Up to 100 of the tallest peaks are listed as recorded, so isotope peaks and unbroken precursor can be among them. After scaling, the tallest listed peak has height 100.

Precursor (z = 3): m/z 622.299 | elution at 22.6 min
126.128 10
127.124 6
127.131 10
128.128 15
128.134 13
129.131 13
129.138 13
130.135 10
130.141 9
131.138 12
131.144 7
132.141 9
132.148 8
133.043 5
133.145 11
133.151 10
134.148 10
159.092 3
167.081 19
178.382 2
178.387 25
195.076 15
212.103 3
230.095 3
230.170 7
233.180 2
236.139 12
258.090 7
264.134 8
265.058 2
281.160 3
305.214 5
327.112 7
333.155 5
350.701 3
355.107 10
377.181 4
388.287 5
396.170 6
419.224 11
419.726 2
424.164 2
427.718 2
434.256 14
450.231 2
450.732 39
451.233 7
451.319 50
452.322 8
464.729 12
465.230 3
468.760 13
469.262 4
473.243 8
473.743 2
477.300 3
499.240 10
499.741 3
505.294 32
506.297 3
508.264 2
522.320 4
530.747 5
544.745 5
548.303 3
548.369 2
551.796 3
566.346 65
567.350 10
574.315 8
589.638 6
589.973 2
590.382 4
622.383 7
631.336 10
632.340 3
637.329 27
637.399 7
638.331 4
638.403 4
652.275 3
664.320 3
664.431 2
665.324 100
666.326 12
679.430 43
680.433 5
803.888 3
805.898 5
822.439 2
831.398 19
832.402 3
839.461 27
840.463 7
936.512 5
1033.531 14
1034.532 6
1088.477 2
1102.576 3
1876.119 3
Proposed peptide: (+304.21)-EAC(+57.02)PS(+79.97)PC(+57.02)LDK(+304.21) (99%)
PTMs: a TMTpro tag on the N-terminus, carbamidomethylation on C3, phosphorylation on S5, carbamidomethylation on C7 and a TMTpro tag on K10
Bonds covered: 8 of 9
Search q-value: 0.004
Protein match: FERM, ARHGEF and pleckstrin domain-containing protein 2 (Farp2, Q91VS8)
Neutral mass: 1863.875 Da
Order not fixed by the main ion series: P4-S5
Assignments: 451.319 is y(1), 566.346 is y(2), 679.430 is y(3), 839.461 is y(4), 936.512 is y(5), 468.760 is y(5)++, 434.256 is b(1), 505.294 is b(2), 665.324 is b(3), 822.439 is y(4)-NH3, 551.796 is y(7)-H3PO4++, 831.398 is b(5)-H3PO4, 1088.477 is b(7)-H3PO4, 477.300 is a(2), 637.329 is a(3), 589.638 is prec-H3PO4+++, 230.095 is internal C(+57.02)P-CO, 258.090 is internal C(+57.02)P, 265.058 is internal PS(+79.97), 133.043 is Imm-C(cam), 305.214 is cleaved tag, 126.128 is reporter ion, 127.124 is reporter ion, 127.131 is reporter ion, 128.128 is reporter ion, 128.134 is reporter ion, 129.131 is reporter ion, 129.138 is reporter ion, 130.135 is reporter ion, 130.141 is reporter ion, 131.138 is reporter ion, 131.144 is reporter ion, 132.141 is reporter ion, 132.148 is reporter ion, 133.145 is reporter ion, 133.151 is reporter ion, 134.148 is reporter ion, 452.322 is y(1) M+1, 469.262 is y(5)++ M+1, 506.297 is b(2) M+1, 567.350 is y(2) M+1, 589.973 is prec-H3PO4+++ M+1, 638.331 is a(3) M+1, 666.326 is b(3) M+1, 680.433 is y(3) M+1, 832.402 is b(5)-H3PO4 M+1, 840.463 is y(4) M+1

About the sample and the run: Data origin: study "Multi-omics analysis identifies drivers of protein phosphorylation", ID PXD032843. The sample is from Mus musculus. Experimental condition: strain: Collaborative Cross strains (mixed in multiplex); material: kidney; treatment: fasted 6 hours; extract: Fe-NTA phosphopeptide enrichment; multiplexed samples: male and female mice of 58 Collaborative Cross strains plus pooled reference. Enzymatic digestion was performed using Lys-C. Fragmentation was carried out by HCD.